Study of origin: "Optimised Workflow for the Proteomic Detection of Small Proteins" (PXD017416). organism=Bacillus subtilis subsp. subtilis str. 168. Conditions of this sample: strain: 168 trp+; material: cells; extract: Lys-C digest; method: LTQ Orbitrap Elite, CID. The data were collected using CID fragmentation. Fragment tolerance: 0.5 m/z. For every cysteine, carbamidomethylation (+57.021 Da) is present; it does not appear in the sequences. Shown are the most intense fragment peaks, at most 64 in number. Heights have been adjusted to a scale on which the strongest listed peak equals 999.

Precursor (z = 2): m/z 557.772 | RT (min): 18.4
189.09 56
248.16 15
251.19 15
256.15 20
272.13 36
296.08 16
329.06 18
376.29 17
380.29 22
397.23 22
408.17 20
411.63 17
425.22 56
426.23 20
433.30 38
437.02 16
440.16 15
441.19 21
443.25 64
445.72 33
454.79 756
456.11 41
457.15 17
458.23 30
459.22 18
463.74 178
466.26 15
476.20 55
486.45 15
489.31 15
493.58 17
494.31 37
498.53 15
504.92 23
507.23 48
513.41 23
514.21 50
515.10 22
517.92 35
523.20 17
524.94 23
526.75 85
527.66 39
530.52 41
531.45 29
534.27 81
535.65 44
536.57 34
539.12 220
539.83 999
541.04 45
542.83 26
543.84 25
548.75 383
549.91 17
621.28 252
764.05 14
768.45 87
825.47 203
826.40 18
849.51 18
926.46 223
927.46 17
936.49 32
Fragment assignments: 248.16 is y2, 376.29 is y4, 433.30 is y5, 534.27 is y6, 621.28 is y7, 768.45 is y8, 825.47 is y9, 926.46 is y10, 463.74 is y10²⁺, 507.23 is y11²⁺, 189.09 is b2, 494.31 is b5, 454.79 is y10-H2O²⁺, 272.13 is b3-H2O, 476.20 is b5-H2O, 548.75 is precursor-H2O²⁺, 826.40 is y9 iso1, 927.46 is y10 iso1
Top hit: TSTGFSTGGATK
Confidence in the match: 99%
Other contenders: none
Modified residues: none
Molecular formula: C46H75N13O19
Matched intensity: 51%
Cleavages seen: 9 of 11
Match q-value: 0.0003
Observed mass: 1113.529 Da
Residues the ladder does not order: G9-A10, T11-K12